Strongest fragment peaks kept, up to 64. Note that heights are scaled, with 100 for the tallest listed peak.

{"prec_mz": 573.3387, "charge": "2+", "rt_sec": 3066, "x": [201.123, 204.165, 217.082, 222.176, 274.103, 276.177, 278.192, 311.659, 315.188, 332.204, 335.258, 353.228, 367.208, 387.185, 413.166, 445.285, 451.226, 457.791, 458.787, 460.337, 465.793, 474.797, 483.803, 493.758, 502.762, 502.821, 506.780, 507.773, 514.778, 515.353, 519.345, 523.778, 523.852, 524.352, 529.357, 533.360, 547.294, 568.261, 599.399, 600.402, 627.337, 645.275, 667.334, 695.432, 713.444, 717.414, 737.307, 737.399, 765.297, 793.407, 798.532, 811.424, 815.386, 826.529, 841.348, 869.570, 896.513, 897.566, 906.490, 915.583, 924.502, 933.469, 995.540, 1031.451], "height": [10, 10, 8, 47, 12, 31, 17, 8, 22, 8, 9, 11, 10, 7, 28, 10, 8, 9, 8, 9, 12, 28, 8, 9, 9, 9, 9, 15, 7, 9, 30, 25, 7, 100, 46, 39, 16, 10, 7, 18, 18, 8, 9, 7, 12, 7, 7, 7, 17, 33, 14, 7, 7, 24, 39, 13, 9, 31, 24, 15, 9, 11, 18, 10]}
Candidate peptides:
#1 ALIR[Label:13C(6)]S[Phospho]PSLAK[Label:2H(4)] (99%)
Elemental formula: C41[13C]6H83[2H]4N14O16P | Monoisotopic mass: 1144.6614 Da | Precursor mass error: +1.2 ppm | Explained intensity: 41% | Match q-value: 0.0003 | Source protein: Low density lipoprotein receptor adapter protein 1 (LDLRAP1, Q5SW96) | Organism: Homo sapiens | Stretches of unproven order: A1-R4, P6-S7
Ion assignments:
y2-H2O+: 204.17
y2+: 222.18
y3+: 335.26
b4+: 460.34
y5+: 519.35
prec-H3PO4++: 524.35
b5-H3PO4+: 529.36
b5+: 627.34
b7-H3PO4+: 713.44
b7-H2O+: 793.41
b7+: 811.42
b8-H3PO4+: 826.53
a8+: 896.51
b9-H3PO4+: 897.57
b8-H2O+: 906.49
b8+: 924.50
b9+: 995.54

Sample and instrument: Source species: Homo sapiens. Sample details: strain: Jurkat (CD22BBz CAR clone) co-incubated with NALM6; material: cells; time: 15 min co-incubation; extract: phosphopeptides (TiO2 and Fe-NTA enrichment); fraction: high pH fraction 11. The proteins were cleaved with trypsin. How were the spectra acquired? On Q Exactive HF-X, using HCD.